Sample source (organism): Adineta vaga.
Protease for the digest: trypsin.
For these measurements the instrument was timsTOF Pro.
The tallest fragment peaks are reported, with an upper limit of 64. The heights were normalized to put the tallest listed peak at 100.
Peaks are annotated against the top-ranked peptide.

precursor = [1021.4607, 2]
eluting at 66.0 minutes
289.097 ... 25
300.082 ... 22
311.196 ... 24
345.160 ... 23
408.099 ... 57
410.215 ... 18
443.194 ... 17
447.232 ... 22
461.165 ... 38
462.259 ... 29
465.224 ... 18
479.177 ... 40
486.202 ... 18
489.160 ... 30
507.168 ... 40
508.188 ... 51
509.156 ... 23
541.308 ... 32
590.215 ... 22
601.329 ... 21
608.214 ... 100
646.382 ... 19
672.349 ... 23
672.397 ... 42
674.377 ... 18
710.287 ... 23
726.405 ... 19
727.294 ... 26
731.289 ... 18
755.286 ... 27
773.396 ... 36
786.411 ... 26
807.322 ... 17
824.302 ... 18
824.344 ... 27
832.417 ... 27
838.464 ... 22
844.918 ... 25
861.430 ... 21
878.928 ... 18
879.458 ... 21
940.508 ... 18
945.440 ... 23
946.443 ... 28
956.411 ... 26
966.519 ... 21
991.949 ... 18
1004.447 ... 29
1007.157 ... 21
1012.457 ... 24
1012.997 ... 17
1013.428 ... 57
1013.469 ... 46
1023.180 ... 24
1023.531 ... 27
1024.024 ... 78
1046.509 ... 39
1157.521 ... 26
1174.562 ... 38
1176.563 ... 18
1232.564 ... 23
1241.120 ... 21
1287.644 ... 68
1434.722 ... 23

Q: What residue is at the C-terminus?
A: The residue is lysine (K).

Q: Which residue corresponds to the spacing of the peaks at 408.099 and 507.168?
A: Gap: 99.069 | Match: valine (V) | Residue mass: 99.068

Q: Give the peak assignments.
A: 541.308 y5 | 672.349 y6 +M | 773.396 y7 +T | 945.440 y9 +GD | 1046.509 y10 +T | 1174.562 y11 +Q | 1287.644 y12 +L | 1434.722 y13 +F | 861.430 y16(2+) +SVT | 408.099 b3 +C[Carbamidomethyl]C[Carbamidomethyl]S | 507.168 b4 +V | 608.214 b5 +T | 755.286 b6 +F | 1157.521 y11-NH3 | 489.160 b4-H2O | 590.215 b5-H2O | 479.177 a4 | 727.294 a6 | 1012.457 precursor-H2O(2+)

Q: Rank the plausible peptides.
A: C[Carbamidomethyl]C[Carbamidomethyl]SVTFLQTGDTMHSVAK, probability 99%

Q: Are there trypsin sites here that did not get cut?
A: None present.

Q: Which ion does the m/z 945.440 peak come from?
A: At m/z 945.440 the ion is y9, which denotes the last 9 residues (GDTMHSVAK), charge 1+.

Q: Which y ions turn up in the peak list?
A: y5, y6, y7, y9, y10, y11, y12, y13 and y16.